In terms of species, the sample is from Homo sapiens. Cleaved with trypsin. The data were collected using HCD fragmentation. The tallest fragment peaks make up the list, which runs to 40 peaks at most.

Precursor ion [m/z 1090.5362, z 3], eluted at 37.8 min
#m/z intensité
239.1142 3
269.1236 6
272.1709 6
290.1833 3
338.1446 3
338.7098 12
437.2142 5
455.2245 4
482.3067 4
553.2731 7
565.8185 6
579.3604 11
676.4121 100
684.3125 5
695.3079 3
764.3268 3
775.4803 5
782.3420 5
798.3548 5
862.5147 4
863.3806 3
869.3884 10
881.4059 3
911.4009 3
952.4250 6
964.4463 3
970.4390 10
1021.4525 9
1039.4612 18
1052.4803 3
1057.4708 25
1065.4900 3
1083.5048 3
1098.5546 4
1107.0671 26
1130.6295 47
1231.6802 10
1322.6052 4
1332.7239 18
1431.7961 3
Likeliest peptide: THTNVMNATSPPAGSNGNSVTTPGNSVPPPLPR
Certainty: confident
Matched intensity: 90%
Bonds covered: 18 of 32
From protein: WD repeat-containing protein 20 (WDR20, Q8TBZ3)
Protein's organism: Homo sapiens
Peak annotations: 676.4121 (y6), 1130.6295 (y11), 1107.0671 (y23(2+)), 1057.4708 (b10), 1039.4612 (b10-H2O), 1332.7239 (y13), 338.7098 (y6(2+)), 579.3604 (y5), 869.3884 (b8), 970.4390 (b9), 1231.6802 (y12), 553.2731 (b5), 272.1709 (y2), 565.8185 (y11(2+)), 952.4250 (b9-H2O), 269.1236 (internal PGN), 798.3548 (b7), 684.3125 (b6), 775.4803 (y7), 782.3420 (b16-NH3(2+)), 862.5147 (y8), 1098.5546 (y23-NH3(2+)), 1322.6052 (b13), 482.3067 (y4), 455.2245 (internal PGNSV), 239.1142 (b2), 290.1833 (y5(2+)), 911.4009 (b19-NH3(2+)), 1431.7961 (y14)